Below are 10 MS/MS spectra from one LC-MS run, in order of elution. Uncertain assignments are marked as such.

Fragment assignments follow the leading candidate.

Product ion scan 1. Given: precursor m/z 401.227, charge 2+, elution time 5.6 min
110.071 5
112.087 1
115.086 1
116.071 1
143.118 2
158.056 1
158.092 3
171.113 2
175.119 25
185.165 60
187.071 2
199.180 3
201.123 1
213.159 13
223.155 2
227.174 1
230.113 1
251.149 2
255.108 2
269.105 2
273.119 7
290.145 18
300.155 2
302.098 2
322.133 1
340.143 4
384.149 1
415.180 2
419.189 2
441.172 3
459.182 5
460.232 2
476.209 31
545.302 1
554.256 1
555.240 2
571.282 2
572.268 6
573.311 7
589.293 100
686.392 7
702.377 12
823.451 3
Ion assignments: 112.087: immonium R-NH3, 143.118: LG-CO internal, 158.092: y1-NH3, 171.113: LG internal, 175.119: y1, 185.165: a2, 187.071: GE internal, 199.180: IL-CO internal, 213.159: b2, 227.174: IL internal, 273.119: y2-NH3, 290.145: y2, 300.155: LGE internal, 302.098: GED internal, 415.180: LGED internal, 419.189: y3, 459.182: y4-NH3, 476.209: y4, 571.282: y5-H2O, 572.268: y5-NH3, 589.293: y5, 702.377: y6
Peptide: VILGEDR [probable]
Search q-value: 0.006 | Order not shown by the fragments: none

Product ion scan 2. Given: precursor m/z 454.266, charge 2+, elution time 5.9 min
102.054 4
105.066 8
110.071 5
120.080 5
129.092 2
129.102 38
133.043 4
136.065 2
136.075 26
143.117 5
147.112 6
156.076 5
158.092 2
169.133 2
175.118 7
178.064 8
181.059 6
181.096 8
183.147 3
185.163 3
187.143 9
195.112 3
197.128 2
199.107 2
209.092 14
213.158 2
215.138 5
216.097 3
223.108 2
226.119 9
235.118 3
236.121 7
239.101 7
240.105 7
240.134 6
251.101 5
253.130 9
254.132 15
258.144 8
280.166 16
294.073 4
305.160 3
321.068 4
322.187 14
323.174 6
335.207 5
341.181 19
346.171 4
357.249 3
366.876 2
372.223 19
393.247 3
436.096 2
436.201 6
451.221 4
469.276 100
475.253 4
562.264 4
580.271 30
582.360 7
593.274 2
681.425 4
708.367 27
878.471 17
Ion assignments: 102.054: a1, 129.102: y1-H2O, 147.112: y1, 199.107: a2, 209.092: b2-H2O, 258.144: y2-NH3, 372.223: y3, 469.276: y4, 582.360: y5, 681.425: y6
Peptide: EPVLPPQK [probable]
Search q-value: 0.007 | Order not shown by the fragments: E1-P2, P6-Q7

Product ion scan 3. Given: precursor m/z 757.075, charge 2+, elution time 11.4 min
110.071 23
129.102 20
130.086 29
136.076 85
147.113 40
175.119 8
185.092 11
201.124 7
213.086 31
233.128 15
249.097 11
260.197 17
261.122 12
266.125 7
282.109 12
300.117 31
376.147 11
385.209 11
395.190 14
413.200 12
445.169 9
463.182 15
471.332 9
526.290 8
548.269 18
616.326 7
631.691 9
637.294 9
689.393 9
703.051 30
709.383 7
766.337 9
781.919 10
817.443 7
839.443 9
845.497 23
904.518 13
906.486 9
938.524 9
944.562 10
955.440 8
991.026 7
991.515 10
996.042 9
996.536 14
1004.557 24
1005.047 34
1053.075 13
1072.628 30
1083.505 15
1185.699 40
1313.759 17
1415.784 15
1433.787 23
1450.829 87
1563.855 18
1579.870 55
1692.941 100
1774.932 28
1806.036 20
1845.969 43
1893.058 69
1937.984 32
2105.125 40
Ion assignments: no assignments
Peptide: no reliable match

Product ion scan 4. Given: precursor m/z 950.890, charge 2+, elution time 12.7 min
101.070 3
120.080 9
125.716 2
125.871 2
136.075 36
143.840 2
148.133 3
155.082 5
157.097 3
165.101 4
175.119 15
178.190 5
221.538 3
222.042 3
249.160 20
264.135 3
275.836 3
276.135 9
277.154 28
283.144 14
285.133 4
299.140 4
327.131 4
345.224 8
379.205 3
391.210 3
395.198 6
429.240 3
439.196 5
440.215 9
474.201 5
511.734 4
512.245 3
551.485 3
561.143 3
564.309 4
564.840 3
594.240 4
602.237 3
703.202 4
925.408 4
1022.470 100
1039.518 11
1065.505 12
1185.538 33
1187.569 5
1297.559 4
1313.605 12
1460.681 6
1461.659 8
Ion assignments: no assignments
Peptide: no confident match

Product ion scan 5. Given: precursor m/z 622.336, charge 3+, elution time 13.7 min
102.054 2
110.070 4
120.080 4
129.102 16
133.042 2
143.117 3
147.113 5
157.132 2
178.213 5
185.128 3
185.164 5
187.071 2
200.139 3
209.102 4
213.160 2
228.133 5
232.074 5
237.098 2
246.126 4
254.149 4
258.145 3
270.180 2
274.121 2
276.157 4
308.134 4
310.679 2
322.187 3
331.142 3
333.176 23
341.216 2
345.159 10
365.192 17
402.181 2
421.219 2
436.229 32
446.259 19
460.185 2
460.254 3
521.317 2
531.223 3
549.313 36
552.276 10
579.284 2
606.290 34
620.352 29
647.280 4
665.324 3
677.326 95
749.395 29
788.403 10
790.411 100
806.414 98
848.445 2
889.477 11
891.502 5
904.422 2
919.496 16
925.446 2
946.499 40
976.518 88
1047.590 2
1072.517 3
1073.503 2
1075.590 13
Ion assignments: no assignments
Peptide: no peptide assigned

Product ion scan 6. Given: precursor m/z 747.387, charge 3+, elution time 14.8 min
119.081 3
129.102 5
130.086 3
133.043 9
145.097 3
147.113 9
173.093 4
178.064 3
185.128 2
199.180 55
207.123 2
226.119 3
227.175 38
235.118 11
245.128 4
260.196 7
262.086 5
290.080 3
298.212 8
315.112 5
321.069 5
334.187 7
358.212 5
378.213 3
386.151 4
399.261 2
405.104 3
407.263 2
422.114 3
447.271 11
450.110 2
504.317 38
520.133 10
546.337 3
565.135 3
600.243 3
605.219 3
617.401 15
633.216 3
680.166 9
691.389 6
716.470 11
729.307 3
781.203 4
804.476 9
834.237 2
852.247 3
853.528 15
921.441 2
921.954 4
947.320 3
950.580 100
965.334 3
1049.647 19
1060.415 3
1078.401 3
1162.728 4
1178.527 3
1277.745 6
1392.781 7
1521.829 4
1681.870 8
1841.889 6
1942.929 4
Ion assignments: no assignments
Peptide: no peptide assigned

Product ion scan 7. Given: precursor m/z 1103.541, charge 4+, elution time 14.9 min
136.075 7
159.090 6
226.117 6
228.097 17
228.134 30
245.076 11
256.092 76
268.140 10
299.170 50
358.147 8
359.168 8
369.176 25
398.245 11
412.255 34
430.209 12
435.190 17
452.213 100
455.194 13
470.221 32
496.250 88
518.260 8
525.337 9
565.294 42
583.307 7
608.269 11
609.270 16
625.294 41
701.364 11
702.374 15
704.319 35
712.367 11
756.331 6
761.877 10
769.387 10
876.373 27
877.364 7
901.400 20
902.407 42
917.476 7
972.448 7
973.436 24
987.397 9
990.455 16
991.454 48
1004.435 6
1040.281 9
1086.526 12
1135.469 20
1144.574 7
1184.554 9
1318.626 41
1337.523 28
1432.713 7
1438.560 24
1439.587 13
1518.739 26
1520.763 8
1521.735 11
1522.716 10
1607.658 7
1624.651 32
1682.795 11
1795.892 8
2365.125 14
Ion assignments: no assignments
Peptide: no peptide assigned

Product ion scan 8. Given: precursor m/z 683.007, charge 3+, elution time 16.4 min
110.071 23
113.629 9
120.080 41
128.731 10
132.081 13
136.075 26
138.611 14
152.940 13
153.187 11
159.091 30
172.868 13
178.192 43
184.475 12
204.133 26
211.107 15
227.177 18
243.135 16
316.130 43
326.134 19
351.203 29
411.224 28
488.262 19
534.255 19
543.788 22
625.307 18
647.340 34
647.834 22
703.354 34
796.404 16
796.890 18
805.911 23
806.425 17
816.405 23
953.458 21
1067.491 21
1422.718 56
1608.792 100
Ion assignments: no assignments
Peptide: unknown

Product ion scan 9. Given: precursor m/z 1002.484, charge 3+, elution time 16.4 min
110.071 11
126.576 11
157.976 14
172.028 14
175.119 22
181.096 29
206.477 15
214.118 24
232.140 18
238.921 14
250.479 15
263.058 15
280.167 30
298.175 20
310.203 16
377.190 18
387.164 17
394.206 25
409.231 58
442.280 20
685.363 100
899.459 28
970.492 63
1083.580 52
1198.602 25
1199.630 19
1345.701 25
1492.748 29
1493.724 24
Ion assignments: no assignments
Peptide: no peptide assigned

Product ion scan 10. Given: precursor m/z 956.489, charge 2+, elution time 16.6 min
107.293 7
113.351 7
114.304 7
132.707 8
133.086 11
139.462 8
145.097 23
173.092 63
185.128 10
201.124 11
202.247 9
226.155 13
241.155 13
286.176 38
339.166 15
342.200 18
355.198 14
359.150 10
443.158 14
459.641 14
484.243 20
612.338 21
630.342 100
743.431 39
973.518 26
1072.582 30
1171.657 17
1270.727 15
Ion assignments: no assignments
Peptide: no reliable match

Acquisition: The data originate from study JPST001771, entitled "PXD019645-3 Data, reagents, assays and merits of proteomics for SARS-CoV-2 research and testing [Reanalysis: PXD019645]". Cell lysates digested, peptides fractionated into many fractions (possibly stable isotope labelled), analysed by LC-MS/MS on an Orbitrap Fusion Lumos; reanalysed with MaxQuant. The sample: material: cells. Proteins were digested with trypsin. Analysis was carried out on Orbitrap Fusion Lumos.